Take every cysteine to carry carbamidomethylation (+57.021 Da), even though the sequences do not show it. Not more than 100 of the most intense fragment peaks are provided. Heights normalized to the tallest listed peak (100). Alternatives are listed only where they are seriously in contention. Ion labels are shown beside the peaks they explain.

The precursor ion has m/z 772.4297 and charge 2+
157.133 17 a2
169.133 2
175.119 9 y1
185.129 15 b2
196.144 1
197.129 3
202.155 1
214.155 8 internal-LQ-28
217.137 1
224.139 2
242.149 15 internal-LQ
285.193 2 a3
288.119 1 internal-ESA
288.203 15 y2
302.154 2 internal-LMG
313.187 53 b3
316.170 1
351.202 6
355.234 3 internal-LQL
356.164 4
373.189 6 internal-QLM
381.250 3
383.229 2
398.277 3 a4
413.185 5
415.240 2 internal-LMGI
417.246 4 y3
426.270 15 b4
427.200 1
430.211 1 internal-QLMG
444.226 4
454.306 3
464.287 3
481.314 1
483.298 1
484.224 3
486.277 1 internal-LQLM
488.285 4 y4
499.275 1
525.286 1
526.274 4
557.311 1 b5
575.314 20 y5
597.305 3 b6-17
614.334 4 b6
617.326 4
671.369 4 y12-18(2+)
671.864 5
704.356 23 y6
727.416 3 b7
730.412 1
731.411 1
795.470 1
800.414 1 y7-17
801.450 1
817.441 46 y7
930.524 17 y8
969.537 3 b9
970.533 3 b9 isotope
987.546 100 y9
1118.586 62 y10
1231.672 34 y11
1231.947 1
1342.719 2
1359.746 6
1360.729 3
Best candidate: ALQLMGILESAELR
Match probability: 99%
Mods: none
Molecular formula: C67H118N18O21S
Precursor error: +0.6 ppm
Organism: Bdellovibrio bacteriovorus

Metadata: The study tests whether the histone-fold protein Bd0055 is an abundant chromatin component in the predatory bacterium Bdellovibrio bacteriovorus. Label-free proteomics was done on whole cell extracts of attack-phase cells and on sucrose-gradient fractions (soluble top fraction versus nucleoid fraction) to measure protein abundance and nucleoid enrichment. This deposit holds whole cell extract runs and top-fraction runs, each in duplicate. Sample details: organism: Bdellovibrio bacteriovorus; material: cells; extract: whole cell extract; method: Q Exactive, HCD, 120 min gradient. Proteolysis: trypsin. Which fragmentation method? HCD.